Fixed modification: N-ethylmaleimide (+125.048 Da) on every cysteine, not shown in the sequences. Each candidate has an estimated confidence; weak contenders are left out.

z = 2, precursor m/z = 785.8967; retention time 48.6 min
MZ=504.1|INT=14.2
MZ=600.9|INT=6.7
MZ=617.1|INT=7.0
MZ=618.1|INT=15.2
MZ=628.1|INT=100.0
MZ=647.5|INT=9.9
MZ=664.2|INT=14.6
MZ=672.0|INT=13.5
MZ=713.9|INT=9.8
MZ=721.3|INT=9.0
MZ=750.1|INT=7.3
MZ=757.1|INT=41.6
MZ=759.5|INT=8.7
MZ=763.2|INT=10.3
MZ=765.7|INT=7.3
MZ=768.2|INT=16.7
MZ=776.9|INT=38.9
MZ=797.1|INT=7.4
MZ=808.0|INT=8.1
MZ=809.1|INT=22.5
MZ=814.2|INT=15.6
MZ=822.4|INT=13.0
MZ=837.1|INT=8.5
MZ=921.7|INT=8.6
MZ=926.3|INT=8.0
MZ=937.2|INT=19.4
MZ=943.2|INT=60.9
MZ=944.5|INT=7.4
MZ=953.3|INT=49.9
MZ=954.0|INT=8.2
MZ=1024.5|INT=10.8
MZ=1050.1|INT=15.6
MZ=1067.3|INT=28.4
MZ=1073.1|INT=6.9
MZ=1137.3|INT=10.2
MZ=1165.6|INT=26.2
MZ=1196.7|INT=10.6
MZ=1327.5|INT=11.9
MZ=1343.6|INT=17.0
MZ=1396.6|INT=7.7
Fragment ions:
y5	628.1
y6	757.1
y8	953.3
y9	1067.3
y11	1343.6
y11^2	672.0
b4	504.1
b5	618.1
b7	814.2
b8	943.2
b12	1396.6
b5-NH3	600.9
b7-NH3	797.1
b8-NH3	926.3
p-H2O^2	776.9
Hits:
* VQFENPVEPEQVR (99%)
Modified residues: none | Error: +0.1 ppm | Share of listed intensity explained: 60% | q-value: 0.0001 | Residues whose order the peaks leave open: V1-Q2, F3-E4, P6-V7, P9-V12

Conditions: Enzyme: trypsin. Measured on Orbitrap Fusion Lumos (CID). MS2 resolution: low (0.5 m/z tolerance).